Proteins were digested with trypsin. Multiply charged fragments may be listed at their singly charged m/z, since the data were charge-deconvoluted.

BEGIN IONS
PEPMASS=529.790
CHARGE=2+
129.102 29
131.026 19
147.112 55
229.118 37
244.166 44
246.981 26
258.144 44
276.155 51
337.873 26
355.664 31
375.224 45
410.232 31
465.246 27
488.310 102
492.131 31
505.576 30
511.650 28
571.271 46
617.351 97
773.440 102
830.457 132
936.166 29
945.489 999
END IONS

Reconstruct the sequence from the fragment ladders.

The neutral mass calculated from the precursor m/z 529.790 and charge 2+ is 1057.565 Da.

y series | from C-terminus | start H2O + H+ (19.018):
y1 147.112: +128.094 = K
y2 276.155: +129.043 = E
y3 375.224: +99.069 = V
y4 488.310: +113.086 = L/I
y5 617.351: +129.041 = E
y(n) 773.440: +156.089 = a gap consistent with R, or G + V
y(n) 830.457: +57.017 = G
y(n) 945.489: +115.032 = a mass that would fit D
Last y -> MH+ (whole peptide): 113.08 = L/I

b ladder, read from the N-terminal end, beginning with a proton (1.007):
b2 229.118: +228.111 = a gap consistent with D + L/I, or E + V, or M + P
b(n) 571.271: +342.153 = an unread stretch

The steps fix L[gap 115.032]G[gap 156.089]ELVEK, where a mass stands for residues that they leave open. Any L could be I.

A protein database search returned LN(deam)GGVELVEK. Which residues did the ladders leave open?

N(deam) accounts for the 115.032 gap (calc. 115.027).
GV accounts for the 156.089 gap (calc. 156.090).
Calculated mass 1057.566 Da; observed 1057.565 Da.

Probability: 0.99
Identified fragments:
  129.102 y(1)-18
  147.112 y(1)
  229.118 b(2)
  258.144 a(3)
  276.155 y(2)
  375.224 y(3)
  488.310 y(4)
  571.271 b(6)
  617.351 y(5)
  773.440 y(7)
  830.457 y(8)
  945.489 y(9)